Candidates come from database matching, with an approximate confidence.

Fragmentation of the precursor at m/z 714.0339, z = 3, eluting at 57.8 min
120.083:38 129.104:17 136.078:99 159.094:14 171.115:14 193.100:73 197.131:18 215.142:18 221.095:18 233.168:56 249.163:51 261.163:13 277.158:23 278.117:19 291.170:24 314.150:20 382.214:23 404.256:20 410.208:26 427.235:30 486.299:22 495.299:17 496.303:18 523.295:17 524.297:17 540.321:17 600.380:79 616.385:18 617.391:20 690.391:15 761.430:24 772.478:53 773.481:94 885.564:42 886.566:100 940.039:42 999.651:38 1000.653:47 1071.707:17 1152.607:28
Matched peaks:
291.170: y3
404.256: y4
600.380: y6
221.095: b2
278.117: b3
129.104: y1-H2O
486.299: y5-NH3
193.100: a2
120.083: imm(F)
136.078: imm(Y)
ID: GYGIMNHTFDQYLPVLSGK
Est. probability: 90%
Molecular formula: C98H146N24O28S | Calculated monoisotopic mass: 2139.0459 Da | Cleavages seen: 5 of 18 | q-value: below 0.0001 | Protein's organism: Carnobacterium divergens | Neutral mass: 2139.080 Da | Residues the ladder does not order: G1-Y2, I4-L13, P14-V15, S17-K19
Likely also present: LGANAILGVSIAVAR, 2+, precursor 712.94. Ions: b2 171.115, b5 427.235, b6 540.321, y6 616.385, y8 772.478, y9 885.564

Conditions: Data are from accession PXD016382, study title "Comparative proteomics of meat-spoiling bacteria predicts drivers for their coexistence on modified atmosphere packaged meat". Sample details: material: bacterial cells; medium: meat simulation medium; time: exponential growth phase. The proteins had been digested by trypsin. Acquisition details: instrument Q Exactive HF-X, fragmentation HCD.